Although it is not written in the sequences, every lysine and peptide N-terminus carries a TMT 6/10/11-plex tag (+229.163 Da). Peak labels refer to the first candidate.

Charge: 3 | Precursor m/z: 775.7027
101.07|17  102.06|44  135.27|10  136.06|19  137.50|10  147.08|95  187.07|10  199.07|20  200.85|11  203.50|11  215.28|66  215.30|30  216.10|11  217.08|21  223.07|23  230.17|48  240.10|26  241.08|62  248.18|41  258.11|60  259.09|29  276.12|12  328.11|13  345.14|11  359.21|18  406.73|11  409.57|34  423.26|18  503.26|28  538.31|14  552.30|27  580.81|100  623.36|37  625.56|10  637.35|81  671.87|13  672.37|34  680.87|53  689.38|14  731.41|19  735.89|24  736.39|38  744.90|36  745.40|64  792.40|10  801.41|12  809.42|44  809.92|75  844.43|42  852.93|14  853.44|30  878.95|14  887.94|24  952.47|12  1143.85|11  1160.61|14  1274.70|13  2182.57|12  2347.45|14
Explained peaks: 147.08 is y1, 276.12 is y2, 423.26 is b3^2+, 552.30 is b5^2+, 1160.61 is b6, 580.81 is b6^2+, 637.35 is b7^2+, 680.87 is b8^2+, 744.90 is b9^2+, 809.42 is b10^2+, 852.93 is b11^2+, 258.11 is y2-18, 259.09 is y2-17, 671.87 is b8-18^2+, 735.89 is b9-18^2+, 887.94 is b12-17^2+, 187.07 is int EG, 199.07 is int ES-18, 216.10 is int SQ, 217.08 is int ES, 345.14 is int SQE, 101.07 is Q immonium, 102.06 is E immonium, 230.17 is whole tag, 736.39 is b9-18^2+ 13C, 745.40 is b9^2+ 13C, 809.92 is b10^2+ 13C
Candidates, best first:
  KEEEEGISQESSEEEQ (prob. 0.99)
Monoisotopic mass: 2324.0909 Da
Mass error: -2.0 ppm
Matched intensity: 58%
Bond coverage: 10 of 15
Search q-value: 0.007
Protein: High mobility group protein HMG-I/HMG-Y (HMGA1, P17096)
Taxon: Homo sapiens
Observed mass: 2324.086 Da
Specificity: one end was not made by the enzyme
Order taken from the database: K1-E3, S12-E14

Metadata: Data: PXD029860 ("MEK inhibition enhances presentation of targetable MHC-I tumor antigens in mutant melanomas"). This sample is of Homo sapiens origin. Experimental condition: strain: SK-MEL-2; material: melanoma cells. Protein digestion was performed with trypsin. Instrument: Orbitrap Exploris 480; fragmentation: HCD.